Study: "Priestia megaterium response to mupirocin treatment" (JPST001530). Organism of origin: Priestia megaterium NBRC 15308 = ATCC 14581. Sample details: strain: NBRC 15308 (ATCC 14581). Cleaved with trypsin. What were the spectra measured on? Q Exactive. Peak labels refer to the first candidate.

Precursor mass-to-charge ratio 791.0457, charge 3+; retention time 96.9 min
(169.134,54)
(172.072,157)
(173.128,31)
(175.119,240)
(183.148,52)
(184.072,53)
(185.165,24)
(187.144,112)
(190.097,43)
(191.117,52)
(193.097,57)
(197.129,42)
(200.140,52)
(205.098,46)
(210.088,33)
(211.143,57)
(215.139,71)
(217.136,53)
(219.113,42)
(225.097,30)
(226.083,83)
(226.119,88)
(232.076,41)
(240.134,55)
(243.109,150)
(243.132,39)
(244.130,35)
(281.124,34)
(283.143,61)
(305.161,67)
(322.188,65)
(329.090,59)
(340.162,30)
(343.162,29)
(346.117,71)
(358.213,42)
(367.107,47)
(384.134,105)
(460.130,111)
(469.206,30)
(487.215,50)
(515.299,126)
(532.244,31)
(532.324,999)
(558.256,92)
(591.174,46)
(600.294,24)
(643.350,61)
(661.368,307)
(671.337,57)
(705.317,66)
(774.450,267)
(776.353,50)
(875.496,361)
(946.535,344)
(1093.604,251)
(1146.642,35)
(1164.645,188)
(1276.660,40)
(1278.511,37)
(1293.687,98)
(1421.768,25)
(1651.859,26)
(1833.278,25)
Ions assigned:
532.324	y4
875.496	y7
946.535	y8
661.368	y5
774.450	y6
1093.604	y9
175.119	y1
1164.645	y10
172.072	b2
243.109	b3
515.299	y4-NH3
187.144	int(TI-CO)
460.130	b5-NH3
1293.687	y11
226.083	b3-NH3
215.139	int(TI)
346.117	b4
305.161	y2-NH3
322.188	y2
643.350	y5-H2O
329.090	b4-NH3
211.143	int(PI)
183.148	int(PI-CO)
191.117	int(AF-CO)
591.174	b6-NH3
219.113	int(AF)
197.129	int(TI-H2O)
358.213	int(PIF)
232.076	int(GAC)
1276.660	y11-NH3
243.132	int(IE)
1278.511	b13
1146.642	y10-H2O
244.130	int(DK)
225.097	b3-H2O
343.162	int(IGGD)
1421.768	y12
Top candidate: NGACMMIGGDKEAFATIEPIFR (secure)
Formula: C103H163N27O31S3
Matched intensity: 79%
Backbone bonds with an ion: 14 of 21
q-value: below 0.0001
Residues the ladder does not order: N1-G2, M5-D10, P19-I20